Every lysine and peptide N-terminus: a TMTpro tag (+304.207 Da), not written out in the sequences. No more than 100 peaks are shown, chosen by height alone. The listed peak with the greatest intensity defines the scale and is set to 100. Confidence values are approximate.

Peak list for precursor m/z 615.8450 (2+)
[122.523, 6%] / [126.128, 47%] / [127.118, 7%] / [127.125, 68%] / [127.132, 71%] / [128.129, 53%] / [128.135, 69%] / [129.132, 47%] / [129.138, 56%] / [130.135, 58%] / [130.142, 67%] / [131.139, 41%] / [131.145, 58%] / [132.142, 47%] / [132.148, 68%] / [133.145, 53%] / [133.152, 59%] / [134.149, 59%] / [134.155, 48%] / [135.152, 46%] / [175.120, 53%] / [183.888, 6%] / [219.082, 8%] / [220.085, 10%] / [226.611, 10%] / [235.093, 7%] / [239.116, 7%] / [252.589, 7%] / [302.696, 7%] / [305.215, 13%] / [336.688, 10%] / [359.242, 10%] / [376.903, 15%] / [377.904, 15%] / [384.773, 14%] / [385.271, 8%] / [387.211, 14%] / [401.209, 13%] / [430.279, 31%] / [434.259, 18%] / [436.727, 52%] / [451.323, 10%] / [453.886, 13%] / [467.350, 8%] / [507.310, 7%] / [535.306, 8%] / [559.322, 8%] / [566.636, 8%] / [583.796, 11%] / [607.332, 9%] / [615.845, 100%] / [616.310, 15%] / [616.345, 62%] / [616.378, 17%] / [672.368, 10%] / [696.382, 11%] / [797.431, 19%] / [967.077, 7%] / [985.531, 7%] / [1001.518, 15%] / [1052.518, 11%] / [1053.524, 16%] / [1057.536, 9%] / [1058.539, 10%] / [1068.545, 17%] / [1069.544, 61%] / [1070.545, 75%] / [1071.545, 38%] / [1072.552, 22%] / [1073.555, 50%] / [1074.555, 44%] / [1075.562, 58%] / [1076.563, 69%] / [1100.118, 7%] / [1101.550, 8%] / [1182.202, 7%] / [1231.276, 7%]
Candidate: ETHEALAR [99%]
Mods: only the fixed ones; Formula: C46[13C]7H88N14[15N]2O17; Calculated mass: 1229.6689 Da; Explained intensity: 66%; Bonds covered: 7 of 7; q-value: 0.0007; Measured neutral mass: 1229.675 Da; Residues the ladder does not order: none
Fragment matches: 126.128 -> reporter, 127.118 -> reporter, 127.125 -> reporter, 127.132 -> reporter, 128.129 -> reporter, 128.135 -> reporter, 129.132 -> reporter, 129.138 -> reporter, 130.135 -> reporter, 130.142 -> reporter, 131.139 -> reporter, 131.145 -> reporter, 132.142 -> reporter, 132.148 -> reporter, 133.145 -> reporter, 133.152 -> reporter, 134.149 -> reporter, 134.155 -> reporter, 135.152 -> reporter, 175.120 -> y1, 305.215 -> cleaved tag, 359.242 -> y3, 401.209 -> b4²⁺, 430.279 -> y4, 434.259 -> b1, 436.727 -> b5²⁺, 507.310 -> a2, 535.306 -> b2, 559.322 -> y5, 607.332 -> precursor-NH3²⁺, 615.845 -> precursor²⁺, 616.345 -> precursor²⁺ 13C, 672.368 -> b3, 696.382 -> y6, 797.431 -> y7, 985.531 -> b6

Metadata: The analysed material came from Mus musculus. Sample details: run type: fraction series; material: cerebellum; fraction: 30. Protease: trypsin. The instrument was Orbitrap Exploris 480, and the fragmentation method was HCD.